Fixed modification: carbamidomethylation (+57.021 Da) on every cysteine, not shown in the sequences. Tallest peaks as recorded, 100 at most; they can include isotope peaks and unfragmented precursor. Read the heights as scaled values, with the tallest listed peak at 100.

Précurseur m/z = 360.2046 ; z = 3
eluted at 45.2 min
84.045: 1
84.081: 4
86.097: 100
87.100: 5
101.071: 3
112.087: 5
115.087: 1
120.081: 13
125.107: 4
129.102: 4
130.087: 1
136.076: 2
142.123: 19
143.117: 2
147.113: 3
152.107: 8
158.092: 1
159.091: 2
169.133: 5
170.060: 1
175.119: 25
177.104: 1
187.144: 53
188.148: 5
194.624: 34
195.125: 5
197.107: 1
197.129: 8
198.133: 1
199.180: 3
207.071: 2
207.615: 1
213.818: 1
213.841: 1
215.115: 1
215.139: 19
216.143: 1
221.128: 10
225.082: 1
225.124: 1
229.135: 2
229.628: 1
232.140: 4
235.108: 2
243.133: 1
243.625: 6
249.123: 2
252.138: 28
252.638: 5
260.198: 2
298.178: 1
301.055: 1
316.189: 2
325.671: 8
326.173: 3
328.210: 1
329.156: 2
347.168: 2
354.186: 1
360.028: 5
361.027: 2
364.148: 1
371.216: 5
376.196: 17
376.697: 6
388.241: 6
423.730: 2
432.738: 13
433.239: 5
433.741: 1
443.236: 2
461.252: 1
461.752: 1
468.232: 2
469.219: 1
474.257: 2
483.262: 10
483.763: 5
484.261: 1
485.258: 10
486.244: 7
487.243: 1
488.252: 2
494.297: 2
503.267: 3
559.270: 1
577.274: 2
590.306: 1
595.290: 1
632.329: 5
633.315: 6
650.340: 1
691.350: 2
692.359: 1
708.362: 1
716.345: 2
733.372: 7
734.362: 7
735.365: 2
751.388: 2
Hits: {"LTITCVMIK": "45%", "LITTCVMIK": "25%", "ITISRMTTR": "5%"}
Peak annotations, taking the likeliest candidate: 147.113 (y1) | 260.198 (y2) | 650.340 (y5) | 325.671 (y5^2+) | 751.388 (y6) | 376.196 (y6^2+) | 432.738 (y7^2+) | 483.262 (y8^2+) | 215.139 (b2) | 129.102 (y1-H2O) | 130.087 (y1-NH3) | 633.315 (y5-NH3) | 733.372 (y6-H2O) | 734.362 (y6-NH3) | 423.730 (y7-H2O^2+) | 474.257 (y8-H2O^2+) | 197.129 (b2-H2O) | 187.144 (a2) | 298.178 (TIT-H2O internal) | 316.189 (TIT internal) | 84.081 (immonium K-NH3) | 86.097 (immonium L/I) | 87.100 (immonium L/I isotope) | 188.148 (a2 isotope) | 198.133 (b2-H2O isotope) | 216.143 (b2 isotope) | 326.173 (y5^2+ isotope) | 376.697 (y6^2+ isotope) | 433.239 (y7^2+ isotope) | 433.741 (y7^2+ 2nd isotope) | 483.763 (y8^2+ isotope) | 484.261 (y8^2+ 2nd isotope) | 735.365 (y6-NH3 isotope)

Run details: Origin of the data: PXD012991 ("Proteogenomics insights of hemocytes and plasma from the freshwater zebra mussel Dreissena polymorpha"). The sample was obtained from Dreissena polymorpha. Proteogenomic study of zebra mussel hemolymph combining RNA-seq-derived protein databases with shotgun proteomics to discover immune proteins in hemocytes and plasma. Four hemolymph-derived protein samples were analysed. Proteins were subjected to digestion with trypsin. These spectra were measured on Q Exactive.